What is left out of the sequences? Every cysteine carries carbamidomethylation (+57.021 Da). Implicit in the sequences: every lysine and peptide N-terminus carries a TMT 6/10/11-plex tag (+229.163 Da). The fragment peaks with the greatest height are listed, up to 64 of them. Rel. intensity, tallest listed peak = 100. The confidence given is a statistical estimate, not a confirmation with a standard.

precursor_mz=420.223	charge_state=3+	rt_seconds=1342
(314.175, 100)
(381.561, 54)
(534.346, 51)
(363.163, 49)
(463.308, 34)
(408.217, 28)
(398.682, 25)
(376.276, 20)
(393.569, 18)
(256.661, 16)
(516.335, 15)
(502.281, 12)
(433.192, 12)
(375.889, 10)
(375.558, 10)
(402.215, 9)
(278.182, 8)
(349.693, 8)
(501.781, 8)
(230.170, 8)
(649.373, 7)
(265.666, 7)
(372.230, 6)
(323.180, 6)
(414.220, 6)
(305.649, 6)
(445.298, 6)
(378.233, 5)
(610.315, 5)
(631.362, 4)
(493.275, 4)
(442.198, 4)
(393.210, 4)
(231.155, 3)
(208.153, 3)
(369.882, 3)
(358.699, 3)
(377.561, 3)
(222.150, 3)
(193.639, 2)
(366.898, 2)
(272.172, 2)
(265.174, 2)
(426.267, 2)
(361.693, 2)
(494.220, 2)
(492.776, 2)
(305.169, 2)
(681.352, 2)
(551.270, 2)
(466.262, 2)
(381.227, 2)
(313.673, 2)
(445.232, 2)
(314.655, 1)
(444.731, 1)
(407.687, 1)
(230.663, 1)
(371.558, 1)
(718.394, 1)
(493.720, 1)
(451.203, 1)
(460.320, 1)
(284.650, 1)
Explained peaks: y1+ = 376.276, y2+ = 463.308, y3+ = 534.346, y4+ = 649.373, b1++ = 193.639, b2++ = 222.150, b3++ = 305.649, b4++ = 363.163, b5++ = 398.682, b6++ = 442.198, y2-H2O+ = 445.298, y3-H2O+ = 516.335, y4-H2O+ = 631.362, y5-H3PO4+ = 718.394, b2-NH3+ = 426.267, b3-H3PO4++ = 256.661, b4-H3PO4++ = 314.175, b5-H3PO4++ = 349.693, b6-H3PO4++ = 393.210, b6-H2O++ = 433.192, prec-H2O+++ = 414.220, cleaved tag = 230.170
Candidate: RGS(+79.97)DASK - near certain
Mods: phosphorylation on S3
Chemical formula: C43[13C]8H90N13[15N]2O19P
Matched intensity: 61%
Bond coverage: 6 of 6
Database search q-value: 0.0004
From protein: Myosin E, putative (PF3D7_0613900, C6KSY1)
Residues: 1235-1241
Taxon: Plasmodium falciparum

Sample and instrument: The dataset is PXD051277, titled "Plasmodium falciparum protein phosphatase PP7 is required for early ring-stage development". Sample source (organism): Plasmodium falciparum 3D7. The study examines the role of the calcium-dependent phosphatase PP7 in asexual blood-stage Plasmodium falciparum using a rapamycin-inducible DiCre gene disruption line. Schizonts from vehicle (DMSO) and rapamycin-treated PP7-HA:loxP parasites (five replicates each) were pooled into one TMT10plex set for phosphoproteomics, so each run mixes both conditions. Experimental condition: strain: 3D7 DiCre PP7-HA:loxP; material: schizonts (saponin-lysed parasite pellet); medium: RPMI 1640 with Albumax II in human erythrocytes; extract: SMOAC phosphopeptide enrichment, basic reversed-phase fractionation; tmt channels: vehicle (DMSO) vs rapamycin-induced PP7 disruption, 5 each; fraction: fraction 4. Proteolytic enzyme: trypsin. Instrument used: Orbitrap Eclipse. Fragmentation used: CID.